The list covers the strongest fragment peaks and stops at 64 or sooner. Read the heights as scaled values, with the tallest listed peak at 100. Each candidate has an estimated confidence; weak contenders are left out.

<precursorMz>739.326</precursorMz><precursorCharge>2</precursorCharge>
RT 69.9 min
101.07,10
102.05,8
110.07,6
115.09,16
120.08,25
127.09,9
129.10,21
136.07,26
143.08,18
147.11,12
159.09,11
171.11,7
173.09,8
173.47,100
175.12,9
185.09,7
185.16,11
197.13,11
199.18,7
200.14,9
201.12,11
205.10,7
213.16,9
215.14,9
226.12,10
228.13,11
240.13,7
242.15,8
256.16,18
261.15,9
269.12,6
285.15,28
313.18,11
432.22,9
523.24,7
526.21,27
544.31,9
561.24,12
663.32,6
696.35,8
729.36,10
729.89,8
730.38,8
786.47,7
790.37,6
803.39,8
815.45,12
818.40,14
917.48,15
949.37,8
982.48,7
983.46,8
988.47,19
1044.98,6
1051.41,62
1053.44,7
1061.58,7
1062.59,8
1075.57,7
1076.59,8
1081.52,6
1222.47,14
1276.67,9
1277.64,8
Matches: {"(carb)-VLGNPSNDDMNMK": 0.80, "anything else": 0.20}
Neutral mass: 1476.637 Da
Peak assignments:
147.11 y(1)
523.24 y(4)
1051.41 y(9)
526.21 y(9)(2+)
1222.47 y(11)
143.08 b(1)
256.16 b(2)
313.18 b(3)
129.10 y(1)-H2O
115.09 a(1)
269.12 internal-GNP
285.15 internal-LGN

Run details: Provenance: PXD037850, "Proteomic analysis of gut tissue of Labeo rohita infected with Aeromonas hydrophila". In terms of species, the sample is from Labeo rohita. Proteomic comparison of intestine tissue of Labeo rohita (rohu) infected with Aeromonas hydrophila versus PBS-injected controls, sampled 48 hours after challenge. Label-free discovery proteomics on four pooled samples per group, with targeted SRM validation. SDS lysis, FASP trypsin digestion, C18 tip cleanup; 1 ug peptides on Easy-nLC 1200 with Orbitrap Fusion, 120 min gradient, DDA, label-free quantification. The sample: material: intestine tissue; treatment: vehicle (PBS injection); time: 48 hours post infection. Protease for the digest: trypsin. The peptide ions were fragmented by HCD; the mass spectrometer was Orbitrap Fusion.